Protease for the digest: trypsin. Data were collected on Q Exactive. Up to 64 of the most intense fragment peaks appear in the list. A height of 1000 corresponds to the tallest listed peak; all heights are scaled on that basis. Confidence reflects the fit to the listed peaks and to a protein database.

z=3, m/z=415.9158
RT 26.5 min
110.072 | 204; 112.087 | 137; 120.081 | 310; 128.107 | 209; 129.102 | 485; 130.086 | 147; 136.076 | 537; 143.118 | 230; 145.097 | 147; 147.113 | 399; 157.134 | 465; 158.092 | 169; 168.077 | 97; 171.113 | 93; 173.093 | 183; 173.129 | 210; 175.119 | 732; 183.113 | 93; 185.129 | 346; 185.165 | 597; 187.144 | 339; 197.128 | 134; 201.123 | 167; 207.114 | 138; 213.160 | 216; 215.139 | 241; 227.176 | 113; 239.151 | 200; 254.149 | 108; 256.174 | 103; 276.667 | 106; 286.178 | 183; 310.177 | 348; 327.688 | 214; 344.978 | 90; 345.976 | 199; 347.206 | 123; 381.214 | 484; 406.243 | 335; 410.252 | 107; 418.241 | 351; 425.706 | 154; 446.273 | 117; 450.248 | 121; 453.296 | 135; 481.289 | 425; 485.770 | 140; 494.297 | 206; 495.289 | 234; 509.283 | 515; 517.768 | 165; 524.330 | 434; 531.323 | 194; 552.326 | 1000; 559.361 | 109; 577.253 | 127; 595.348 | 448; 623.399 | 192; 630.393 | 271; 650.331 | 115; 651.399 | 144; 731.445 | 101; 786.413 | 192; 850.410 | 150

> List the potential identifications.
VRPGAAVTIAYK
Assignment confidence: 0.99

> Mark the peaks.
112.087 -> immonium R-NH3, 120.081 -> b2-NH3++, 129.102 -> y1-H2O, 130.086 -> y1-NH3, 136.076 -> immonium Y, 147.113 -> y1, 239.151 -> b2-NH3, 256.174 -> b2, 276.667 -> b6++, 286.178 -> internal-TIA, 310.177 -> y2, 381.214 -> y3, 410.252 -> b4, 453.296 -> a5, 481.289 -> b5, 494.297 -> y4, 524.330 -> a6, 552.326 -> b6, 595.348 -> y5, 623.399 -> a7, 651.399 -> b7

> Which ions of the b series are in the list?
b2, b4, b5, b6 and b7.

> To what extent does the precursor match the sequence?
Theory gives m/z 415.9153; the error is then +1.2 ppm.

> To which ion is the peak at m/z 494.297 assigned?
mz=494.297; ion=y4; description=the last 4 residues (IAYK), charge 1+